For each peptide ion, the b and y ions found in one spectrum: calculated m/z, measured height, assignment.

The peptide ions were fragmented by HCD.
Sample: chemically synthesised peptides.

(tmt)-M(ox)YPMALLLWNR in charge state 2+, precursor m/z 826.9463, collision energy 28
175.119 ... 500 <y_1>
289.162 ... 125 <y_2>
377.206 ... 875 <b_1>
475.241 ... 125 <y_3>
540.269 ... 875 <b_2>
701.409 ... 125 <y_5>
952.483 ... 125 <b_6>
1065.567 ... 125 <b_7>
1113.624 ... 1000 <y_9>
1178.651 ... 250 <b_8>
1276.687 ... 375 <y_10>

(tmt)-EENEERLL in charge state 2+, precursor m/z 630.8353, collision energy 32
132.102 ... 60 <y_1>
245.186 ... 130 <y_2>
359.213 ... 210 <b_1>
401.287 ... 300 <y_3>
488.255 ... 170 <b_2>
508.746 ... 1000 <b_6++>
530.330 ... 760 <y_4>
565.288 ... 250 <b_7++>
602.298 ... 200 <b_3>
731.341 ... 800 <b_4>
773.415 ... 110 <y_6>
860.383 ... 310 <b_5>
902.458 ... 140 <y_7>

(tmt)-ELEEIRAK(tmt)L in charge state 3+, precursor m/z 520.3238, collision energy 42
132.102 ... 60 <y_1>
358.753 ... 420 <y_4++>
359.213 ... 620 <b_1>
415.295 ... 1000 <y_5++>
472.297 ... 560 <b_2>
479.816 ... 140 <y_6++>
489.360 ... 360 <y_2>
500.287 ... 130 <b_6++>
544.337 ... 140 <y_7++>
560.397 ... 620 <y_3>
600.879 ... 170 <y_8++>
601.339 ... 860 <b_3>
730.382 ... 870 <b_4>
843.466 ... 100 <b_5>
1070.604 ... 40 <b_7>

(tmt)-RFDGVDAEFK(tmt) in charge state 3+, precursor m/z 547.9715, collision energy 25
262.176 ... 20 <y_2++>
324.687 ... 400 <b_3++>
353.198 ... 40 <b_4++>
376.276 ... 160 <y_1>
402.732 ... 40 <b_5++>
460.245 ... 1000 <b_6++>
495.764 ... 90 <b_7++>
523.344 ... 250 <y_2>
560.285 ... 240 <b_8++>
633.819 ... 60 <b_9++>
652.387 ... 90 <y_3>
723.424 ... 420 <y_4>
838.451 ... 50 <y_5>
919.484 ... 30 <b_6>
990.521 ... 10 <b_7>
994.541 ... 160 <y_7>
1119.563 ... 30 <b_8>